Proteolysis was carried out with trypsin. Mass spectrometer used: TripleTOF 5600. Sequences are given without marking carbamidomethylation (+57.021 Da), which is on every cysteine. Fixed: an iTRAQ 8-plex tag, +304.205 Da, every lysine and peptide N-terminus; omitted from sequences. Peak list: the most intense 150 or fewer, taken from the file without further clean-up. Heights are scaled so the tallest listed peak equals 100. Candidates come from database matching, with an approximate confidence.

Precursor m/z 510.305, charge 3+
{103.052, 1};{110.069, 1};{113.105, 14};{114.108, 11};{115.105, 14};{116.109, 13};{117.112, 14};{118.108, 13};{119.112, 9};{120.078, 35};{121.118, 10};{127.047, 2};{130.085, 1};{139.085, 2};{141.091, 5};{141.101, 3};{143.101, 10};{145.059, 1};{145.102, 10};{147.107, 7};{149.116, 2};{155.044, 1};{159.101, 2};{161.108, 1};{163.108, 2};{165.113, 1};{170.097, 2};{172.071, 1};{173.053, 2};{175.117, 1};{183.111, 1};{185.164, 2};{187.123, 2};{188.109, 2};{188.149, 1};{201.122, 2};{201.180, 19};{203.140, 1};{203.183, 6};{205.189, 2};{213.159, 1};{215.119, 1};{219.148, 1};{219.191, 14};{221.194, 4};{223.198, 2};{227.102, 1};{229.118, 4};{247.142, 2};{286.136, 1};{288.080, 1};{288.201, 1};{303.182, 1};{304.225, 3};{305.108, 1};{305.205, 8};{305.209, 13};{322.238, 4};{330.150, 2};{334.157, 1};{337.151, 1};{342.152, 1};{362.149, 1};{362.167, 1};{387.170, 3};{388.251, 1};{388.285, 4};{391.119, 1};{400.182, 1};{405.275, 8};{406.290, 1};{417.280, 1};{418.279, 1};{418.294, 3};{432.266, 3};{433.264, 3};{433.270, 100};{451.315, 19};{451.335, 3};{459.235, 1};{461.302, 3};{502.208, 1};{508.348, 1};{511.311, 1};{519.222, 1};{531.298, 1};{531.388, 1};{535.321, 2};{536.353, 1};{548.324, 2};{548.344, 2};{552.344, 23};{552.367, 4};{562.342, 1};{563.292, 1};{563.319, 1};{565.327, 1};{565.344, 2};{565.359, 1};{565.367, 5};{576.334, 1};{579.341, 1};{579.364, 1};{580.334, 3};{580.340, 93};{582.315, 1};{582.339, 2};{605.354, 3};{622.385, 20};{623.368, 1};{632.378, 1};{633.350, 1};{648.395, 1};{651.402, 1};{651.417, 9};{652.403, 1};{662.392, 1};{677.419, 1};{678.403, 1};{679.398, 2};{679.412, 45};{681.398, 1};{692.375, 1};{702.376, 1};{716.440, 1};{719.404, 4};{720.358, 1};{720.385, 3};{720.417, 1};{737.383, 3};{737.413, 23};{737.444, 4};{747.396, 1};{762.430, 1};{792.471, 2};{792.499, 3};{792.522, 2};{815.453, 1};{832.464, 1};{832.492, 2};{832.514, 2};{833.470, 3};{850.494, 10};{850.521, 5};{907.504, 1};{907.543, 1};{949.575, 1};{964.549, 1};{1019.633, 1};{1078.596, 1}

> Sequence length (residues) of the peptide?
Residue count: 8.

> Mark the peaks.
433.270 (b1), 580.340 (b2), 679.412 (b3), 552.344 (a2), 737.413 (y4), 622.385 (y3), 451.315 (y1), 115.105 (reporter ion), 113.105 (reporter ion), 117.112 (reporter ion), 118.108 (reporter ion), 116.109 (reporter ion), 114.108 (reporter ion), 121.118 (reporter ion), 850.494 (y5), 651.417 (a3), 119.112 (reporter ion), 405.275 (a1), 565.367 (y2), 229.118 (int. ID), 719.404 (y4-H2O), 720.385 (y4-NH3), 605.354 (y3-NH3), 833.470 (y5-NH3), 792.499 (b4), 832.492 (y5-H2O), 201.122 (int. ID-CO), 185.164 (int. VI-CO), 548.344 (y2-NH3), 563.319 (b2-NH3), 907.504 (b5), 964.549 (b6), 213.159 (int. VI), 172.071 (int. GN), 662.392 (b3-NH3), 949.575 (y6), 1078.596 (b7), 400.182 (int. IDGN), 303.182 (y3-NH3 2+)

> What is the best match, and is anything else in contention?
QFVIDGNK
Estimated confidence: very high, 99%

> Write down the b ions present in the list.
b1, b2, b3, b4, b5, b6 and b7.